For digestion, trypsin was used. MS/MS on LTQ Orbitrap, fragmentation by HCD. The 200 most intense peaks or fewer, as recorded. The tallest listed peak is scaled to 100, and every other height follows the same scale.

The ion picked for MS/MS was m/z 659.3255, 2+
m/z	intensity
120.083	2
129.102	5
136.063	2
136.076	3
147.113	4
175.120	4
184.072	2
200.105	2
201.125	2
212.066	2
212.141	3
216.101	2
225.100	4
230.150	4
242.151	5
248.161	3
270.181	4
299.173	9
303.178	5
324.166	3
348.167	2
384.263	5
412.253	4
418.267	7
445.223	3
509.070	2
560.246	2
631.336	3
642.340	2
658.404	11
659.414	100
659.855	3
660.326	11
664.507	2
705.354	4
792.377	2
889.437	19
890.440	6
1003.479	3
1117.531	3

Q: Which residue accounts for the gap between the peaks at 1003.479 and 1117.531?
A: Peak-to-peak difference 114.052; matches asparagine (N), residue mass 114.043.

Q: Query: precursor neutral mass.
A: 1316.636 Da, obtained as 2 × (m/z − 1.00728).

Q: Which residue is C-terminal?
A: Arginine (R).

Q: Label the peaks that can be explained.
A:
y1: 175.12
b2: 201.13
y3: 303.18
y9++: 445.22
y7: 705.35
y8: 792.38
y9: 889.44
y9 13C: 890.44
y10: 1003.48
y11: 1117.53

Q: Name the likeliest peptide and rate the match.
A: VTNNPSSSLDGAR - confident, 99%